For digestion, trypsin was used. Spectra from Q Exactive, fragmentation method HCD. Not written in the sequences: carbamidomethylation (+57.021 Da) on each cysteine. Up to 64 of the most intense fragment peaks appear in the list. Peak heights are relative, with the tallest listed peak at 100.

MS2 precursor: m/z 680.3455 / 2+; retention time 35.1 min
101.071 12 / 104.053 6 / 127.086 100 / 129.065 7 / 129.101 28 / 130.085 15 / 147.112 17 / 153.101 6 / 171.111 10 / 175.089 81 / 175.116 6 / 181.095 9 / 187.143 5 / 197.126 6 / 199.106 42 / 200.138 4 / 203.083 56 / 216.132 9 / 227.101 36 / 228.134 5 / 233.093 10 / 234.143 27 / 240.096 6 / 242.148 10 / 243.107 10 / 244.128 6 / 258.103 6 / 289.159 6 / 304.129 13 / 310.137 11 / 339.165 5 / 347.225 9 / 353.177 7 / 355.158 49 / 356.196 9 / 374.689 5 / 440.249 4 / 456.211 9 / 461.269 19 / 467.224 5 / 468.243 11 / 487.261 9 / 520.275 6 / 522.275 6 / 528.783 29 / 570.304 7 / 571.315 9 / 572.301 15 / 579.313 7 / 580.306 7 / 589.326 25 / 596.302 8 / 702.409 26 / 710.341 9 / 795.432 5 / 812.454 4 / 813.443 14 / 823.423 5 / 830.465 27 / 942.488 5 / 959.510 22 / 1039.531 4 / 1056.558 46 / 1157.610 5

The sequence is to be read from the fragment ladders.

A precursor at m/z 680.3455 with charge 2+ means a neutral mass of 1358.676 Da.

y series, C-terminal residue first, counted from water plus a proton (19.018):
y1 147.112: +128.094 = K
y2 234.143: +87.031 = S
y3 347.225: +113.082 = L/I
y4 461.269: +114.044 = N
y5 589.326: +128.057 = Q
y6 702.409: +113.083 = L/I
y7 830.465: +128.056 = Q
y8 959.510: +129.045 = E
y9 1056.558: +97.048 = P
y10 1157.610: +101.052 = T
From: last y ion; to: whole peptide (MH+); difference: 202.07 = a gap that could be A + M, or D + S

b series, read from the N-terminus, starting from a proton (1.007):
b2 203.083: +202.076 = a gap that could be A + M, or D + S, or T + T
b3 304.129: +101.046 = T

Result: [202.076 Da]TPEQLQNLSK, incomplete where a mass is shown. Read L as L or I.

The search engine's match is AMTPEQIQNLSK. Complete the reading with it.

202.076 = AM (calculated 202.078)
Its calculated mass is 1358.686 Da, and the precursor gives 1358.676.

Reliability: very high
Peaks accounted for: 101.071 -> immonium Q, 104.053 -> immonium M, 129.101 -> y1-H2O, 130.085 -> y1-NH3, 147.112 -> y1, 171.111 -> int TP-CO, 175.089 -> a2, 181.095 -> int TP-H2O, 199.106 -> int TP, 200.138 -> int NL-CO, 203.083 -> b2, 216.132 -> y2-H2O, 227.101 -> int PE, 228.134 -> int NL, 233.093 -> int MT, 234.143 -> y2, 242.148 -> int QI, 243.107 -> int QN, 304.129 -> b3, 347.225 -> y3, 355.158 -> int PEQ, 461.269 -> y4, 468.243 -> int PEQI, 520.275 -> y9-NH3²⁺, 528.783 -> y9²⁺, 570.304 -> y10-H2O²⁺, 571.315 -> y5-H2O, 572.301 -> y5-NH3, 579.313 -> y10²⁺, 589.326 -> y5, 596.302 -> int PEQIQ, 702.409 -> y6, 710.341 -> int PEQIQN, 812.454 -> y7-H2O, 813.443 -> y7-NH3, 830.465 -> y7, 942.488 -> y8-NH3, 959.510 -> y8, 1039.531 -> y9-NH3, 1056.558 -> y9, 1157.610 -> y10